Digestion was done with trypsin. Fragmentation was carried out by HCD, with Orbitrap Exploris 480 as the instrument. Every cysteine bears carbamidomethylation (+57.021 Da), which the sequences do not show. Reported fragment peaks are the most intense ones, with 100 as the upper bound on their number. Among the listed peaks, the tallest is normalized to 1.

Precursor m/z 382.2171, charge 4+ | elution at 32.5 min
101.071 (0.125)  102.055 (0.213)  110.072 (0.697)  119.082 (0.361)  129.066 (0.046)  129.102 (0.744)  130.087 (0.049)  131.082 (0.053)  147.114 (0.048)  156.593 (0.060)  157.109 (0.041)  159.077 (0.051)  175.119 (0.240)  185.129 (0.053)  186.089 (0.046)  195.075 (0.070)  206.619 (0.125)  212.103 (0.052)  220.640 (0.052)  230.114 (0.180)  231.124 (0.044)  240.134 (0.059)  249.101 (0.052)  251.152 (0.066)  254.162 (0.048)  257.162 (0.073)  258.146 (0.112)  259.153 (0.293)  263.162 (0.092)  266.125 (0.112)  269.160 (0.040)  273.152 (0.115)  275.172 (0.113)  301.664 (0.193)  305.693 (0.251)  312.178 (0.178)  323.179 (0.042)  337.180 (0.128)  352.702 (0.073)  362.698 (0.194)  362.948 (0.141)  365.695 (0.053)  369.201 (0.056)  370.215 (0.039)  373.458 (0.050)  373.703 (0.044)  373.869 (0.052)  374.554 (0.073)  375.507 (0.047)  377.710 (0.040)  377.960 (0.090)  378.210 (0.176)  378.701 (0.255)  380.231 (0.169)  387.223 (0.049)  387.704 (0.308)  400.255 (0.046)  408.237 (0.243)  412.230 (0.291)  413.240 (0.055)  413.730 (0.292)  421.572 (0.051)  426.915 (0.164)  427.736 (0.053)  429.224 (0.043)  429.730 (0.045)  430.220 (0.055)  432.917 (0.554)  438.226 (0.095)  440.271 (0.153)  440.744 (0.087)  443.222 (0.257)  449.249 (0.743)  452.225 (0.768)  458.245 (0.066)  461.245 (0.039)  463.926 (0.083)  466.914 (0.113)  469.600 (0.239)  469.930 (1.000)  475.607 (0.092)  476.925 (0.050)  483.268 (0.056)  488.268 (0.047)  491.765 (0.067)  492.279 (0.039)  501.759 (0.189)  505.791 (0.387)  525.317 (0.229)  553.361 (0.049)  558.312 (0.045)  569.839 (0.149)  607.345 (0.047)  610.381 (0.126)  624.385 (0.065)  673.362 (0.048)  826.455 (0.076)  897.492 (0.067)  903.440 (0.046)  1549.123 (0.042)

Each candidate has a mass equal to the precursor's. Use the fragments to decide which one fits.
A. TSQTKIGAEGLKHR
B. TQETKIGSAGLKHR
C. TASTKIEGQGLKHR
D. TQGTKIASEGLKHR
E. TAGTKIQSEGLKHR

Option D.

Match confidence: 99%
Fragment annotation: {"Q immonium": 101.07, "E immonium": 102.06, "H immonium": 110.07, "y2++": 156.59, "y1-H2O+": 157.11, "y1+": 175.12, "b2-H2O+": 212.10, "y3++": 220.64, "b2+": 230.11, "y5++": 305.69, "y2+": 312.18, "y6++": 370.22, "precursor-NH3++++": 377.96, "y10+++": 380.23, "int(GTKI)": 400.26, "y7++": 413.73, "y12+++": 432.92, "y3+": 440.27, "y8++": 449.25, "y13+++": 475.61, "y9++": 505.79, "y4+": 553.36, "y10++": 569.84, "y5+": 610.38, "y7+": 826.46, "y8+": 897.49}